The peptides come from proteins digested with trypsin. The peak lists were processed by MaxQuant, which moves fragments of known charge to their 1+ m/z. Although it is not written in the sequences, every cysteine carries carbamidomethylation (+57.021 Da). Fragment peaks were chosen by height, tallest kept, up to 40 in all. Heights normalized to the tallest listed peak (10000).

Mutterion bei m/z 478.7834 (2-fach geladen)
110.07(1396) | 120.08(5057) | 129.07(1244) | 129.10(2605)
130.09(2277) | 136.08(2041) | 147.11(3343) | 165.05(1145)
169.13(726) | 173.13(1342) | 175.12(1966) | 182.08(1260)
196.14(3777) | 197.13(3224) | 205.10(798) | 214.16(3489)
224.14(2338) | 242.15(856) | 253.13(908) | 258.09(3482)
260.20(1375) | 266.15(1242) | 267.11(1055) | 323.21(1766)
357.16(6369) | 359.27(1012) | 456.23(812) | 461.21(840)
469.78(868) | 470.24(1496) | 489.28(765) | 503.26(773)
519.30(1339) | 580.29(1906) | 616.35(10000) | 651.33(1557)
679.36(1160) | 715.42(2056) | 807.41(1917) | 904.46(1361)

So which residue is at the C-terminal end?
K (lysine).

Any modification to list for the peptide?
No, nothing to report.

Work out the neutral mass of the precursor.
Take the m/z, subtract 1.00728, multiply what remains by 2, and you get 955.552 Da.

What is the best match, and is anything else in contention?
{"QIVPCVIK": 0.99}

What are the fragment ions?
616.35 -> y5, 357.16 -> VPC internal, 214.16 -> a2, 258.09 -> PC internal, 147.11 -> y1, 197.13 -> VP internal, 129.10 -> y1-H2O, 224.14 -> b2-H2O, 130.09 -> y1-NH3, 715.42 -> y6, 580.29 -> b5-H2O, 323.21 -> b3-H2O, 260.20 -> y2, 519.30 -> y4, 679.36 -> b6-H2O, 359.27 -> y3, 469.78 -> parent-H2O++, 242.15 -> b2, 456.23 -> VPCV internal, 169.13 -> VP-CO internal

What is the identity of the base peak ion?
At m/z 616.35: y5, corresponding to the last 5 residues (PCVIK), charge 1+.